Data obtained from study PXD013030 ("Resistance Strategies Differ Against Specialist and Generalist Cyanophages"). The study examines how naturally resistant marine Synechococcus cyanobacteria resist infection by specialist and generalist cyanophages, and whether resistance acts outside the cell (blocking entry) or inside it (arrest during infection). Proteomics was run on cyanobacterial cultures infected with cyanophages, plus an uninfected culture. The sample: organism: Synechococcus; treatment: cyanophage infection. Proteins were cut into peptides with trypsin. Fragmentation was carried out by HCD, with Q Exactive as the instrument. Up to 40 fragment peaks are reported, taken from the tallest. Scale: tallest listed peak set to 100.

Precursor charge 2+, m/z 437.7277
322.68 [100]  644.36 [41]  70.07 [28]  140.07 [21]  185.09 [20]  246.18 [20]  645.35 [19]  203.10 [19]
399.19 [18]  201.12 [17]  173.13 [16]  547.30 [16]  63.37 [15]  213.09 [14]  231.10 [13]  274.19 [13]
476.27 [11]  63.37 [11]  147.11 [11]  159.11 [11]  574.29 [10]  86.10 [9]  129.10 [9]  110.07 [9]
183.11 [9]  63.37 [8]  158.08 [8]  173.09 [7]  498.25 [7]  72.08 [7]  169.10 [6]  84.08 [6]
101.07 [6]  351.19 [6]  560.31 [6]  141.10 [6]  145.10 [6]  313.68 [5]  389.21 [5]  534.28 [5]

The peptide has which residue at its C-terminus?
Lysine (K)

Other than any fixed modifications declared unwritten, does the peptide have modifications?
Negative.

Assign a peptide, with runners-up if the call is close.
ETPATEVK
ID confidence: 0.99

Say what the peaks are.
{"70.07": "immonium P", "72.08": "immonium V", "84.08": "immonium K-NH3", "129.10": "y1-H2O", "141.10": "internal PA-CO", "145.10": "internal AT-CO", "147.11": "y1", "169.10": "internal PA", "173.09": "internal AT", "203.10": "a2", "213.09": "b2-H2O", "231.10": "b2", "246.18": "y2", "313.68": "y6-H2O²⁺", "322.68": "y6²⁺", "399.19": "b4", "476.27": "y4", "498.25": "internal PATEV", "547.30": "y5", "644.36": "y6"}

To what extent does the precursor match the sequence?
The m/z calculates to 437.7295, so the error is -4.0 ppm.

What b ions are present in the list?
b2 and b4.

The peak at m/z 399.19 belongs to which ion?
For m/z 399.19, the assignment is b4: the first 4 residues (ETPA), charge 1+.